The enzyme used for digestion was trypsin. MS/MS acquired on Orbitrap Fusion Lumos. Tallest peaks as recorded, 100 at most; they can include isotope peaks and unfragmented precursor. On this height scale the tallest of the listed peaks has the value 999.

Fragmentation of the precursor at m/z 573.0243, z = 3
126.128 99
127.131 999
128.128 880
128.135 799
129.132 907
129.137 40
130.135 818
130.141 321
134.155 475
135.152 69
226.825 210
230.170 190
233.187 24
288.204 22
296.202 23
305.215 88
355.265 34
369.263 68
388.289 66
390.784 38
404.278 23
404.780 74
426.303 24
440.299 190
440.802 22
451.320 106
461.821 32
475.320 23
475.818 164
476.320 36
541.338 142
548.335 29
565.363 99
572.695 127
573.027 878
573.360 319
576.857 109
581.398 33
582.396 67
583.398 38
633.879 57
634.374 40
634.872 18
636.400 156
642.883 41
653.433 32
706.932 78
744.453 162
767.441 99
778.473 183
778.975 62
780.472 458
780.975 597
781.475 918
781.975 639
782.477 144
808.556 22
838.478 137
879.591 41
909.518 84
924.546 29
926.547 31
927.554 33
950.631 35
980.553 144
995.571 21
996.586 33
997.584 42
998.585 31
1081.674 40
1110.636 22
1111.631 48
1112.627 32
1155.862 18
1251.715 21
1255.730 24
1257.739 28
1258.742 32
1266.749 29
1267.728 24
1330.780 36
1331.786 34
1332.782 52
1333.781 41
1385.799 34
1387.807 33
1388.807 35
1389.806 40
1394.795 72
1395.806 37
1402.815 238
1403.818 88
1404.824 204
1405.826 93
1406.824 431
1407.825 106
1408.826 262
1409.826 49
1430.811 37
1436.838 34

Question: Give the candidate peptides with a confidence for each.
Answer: [TMTpro]-K[TMTpro]AAAMANK[TMTpro]
How sure: 0.99

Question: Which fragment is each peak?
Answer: 126.128: reporter ion | 127.131: reporter ion | 128.128: reporter ion | 128.135: reporter ion | 129.132: reporter ion | 129.137: reporter ion | 130.135: reporter ion | 130.141: reporter ion | 134.155: reporter ion | 135.152: reporter ion | 305.215: whole tag | 369.263: b1(2+) | 404.780: b2(2+) | 440.299: b3(2+) | 440.802: b3(2+)+i | 451.320: y1 | 475.818: b4(2+) | 476.320: b4(2+)+i | 541.338: b5(2+) | 548.335: y2-NH3 | 565.363: y2 | 573.027: parent(3+) | 573.360: parent(3+)+i | 576.857: b6(2+) | 633.879: b7(2+) | 634.374: b7(2+)+i | 634.872: b7(2+)+2i | 636.400: y3 | 767.441: y4 | 808.556: b2 | 838.478: y5 | 879.591: b3 | 909.518: y6 | 950.631: b4 | 980.553: y7 | 1081.674: b5 | 1266.749: b7

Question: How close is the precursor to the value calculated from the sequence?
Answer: Theory gives m/z 573.0252; the error is then -1.6 ppm.

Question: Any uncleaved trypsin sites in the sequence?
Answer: It contains 1, located after K1.

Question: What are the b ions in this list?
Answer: b1, b2, b3, b4, b5, b6 and b7.

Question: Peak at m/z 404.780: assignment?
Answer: The peak at m/z 404.780 is the ion b2(2+), which here means the first 2 residues (KA), charge 2+.